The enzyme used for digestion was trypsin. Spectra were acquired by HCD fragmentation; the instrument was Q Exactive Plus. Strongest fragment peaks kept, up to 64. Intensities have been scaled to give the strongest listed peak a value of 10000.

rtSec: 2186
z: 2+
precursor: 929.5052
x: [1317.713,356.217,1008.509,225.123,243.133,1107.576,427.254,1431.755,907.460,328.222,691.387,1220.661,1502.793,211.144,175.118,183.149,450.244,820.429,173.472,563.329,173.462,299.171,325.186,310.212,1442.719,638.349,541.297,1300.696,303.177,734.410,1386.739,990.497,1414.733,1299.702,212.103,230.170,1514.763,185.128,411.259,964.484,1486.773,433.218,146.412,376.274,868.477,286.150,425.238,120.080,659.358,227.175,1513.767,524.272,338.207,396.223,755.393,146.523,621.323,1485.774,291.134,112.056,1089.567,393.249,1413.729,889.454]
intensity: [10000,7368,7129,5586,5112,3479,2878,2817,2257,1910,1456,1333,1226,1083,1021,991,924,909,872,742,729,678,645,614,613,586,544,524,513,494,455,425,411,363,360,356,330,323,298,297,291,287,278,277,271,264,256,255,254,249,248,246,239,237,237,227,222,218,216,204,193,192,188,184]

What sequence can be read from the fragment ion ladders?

At charge 2+, a precursor m/z of 929.5052 gives a neutral mass of 1856.996 Da.

The y series goes from the C-terminus, and its starting value is water plus a proton (19.018):
y1 175.118: +156.100 = R
y2 303.177: +128.059 = Q
y3 450.244: +147.067 = F
y4 563.329: +113.085 = L/I
y5 691.387: +128.058 = Q
y6 820.429: +129.042 = E
y7 907.460: +87.031 = S
y8 1008.509: +101.049 = T
y9 1107.576: +99.067 = V
y10 1220.661: +113.085 = L/I
y11 1317.713: +97.052 = P
y12 1431.755: +114.042 = N
y13 1502.793: +71.038 = A
Step from the last y ion to MH+: 355.21 = unidentified residues

Take a proton (1.007) as the start and read the b series from the N-terminus:
b2 243.133: +242.126 = a gap that may be E + L/I (this step gives no order)
b3 356.217: +113.084 = L/I
b4 427.254: +71.037 = A
b5 541.297: +114.043 = N
b6 638.349: +97.052 = P

Together the steps give <242.126>LANPLVTSEQLFQR, with each open stretch written as its mass. Any L could be I.

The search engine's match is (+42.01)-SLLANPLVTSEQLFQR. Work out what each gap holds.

242.126 = (+42.01)-SL (calculated 242.127)
Calculated mass 1857.000 Da; observed 1856.996 Da.

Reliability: very strong
Ions assigned: immonium F 120.08, y1 175.12, int PL-CO 183.15, int LA 185.13, int PL 211.14, int NP 212.10, b2-H2O 225.12, int LL 227.18, b2 243.13, y2-NH3 286.15, int LAN 299.17, y2 303.18, int PLV 310.21, int NPL 325.19, a3 328.22, b3-H2O 338.21, b3 356.22, int LANP 396.22, int PLVT 411.26, b4 427.25, y3-NH3 433.22, y3 450.24, b5-NH3 524.27, b5 541.30, y4 563.33, b6-NH3 621.32, b6 638.35, y11++ 659.36, y5 691.39, b7-NH3 734.41, y6 820.43, y7-H2O 889.45, y7 907.46, y8-H2O 990.50, y8 1008.51, y9-H2O 1089.57, y9 1107.58, y10 1220.66, y11-H2O 1299.70, y11-NH3 1300.70, y11 1317.71, y12-NH3 1414.73, y12 1431.76, y13-NH3 1485.77, y13-NH3 iso1 1486.77, y13 1502.79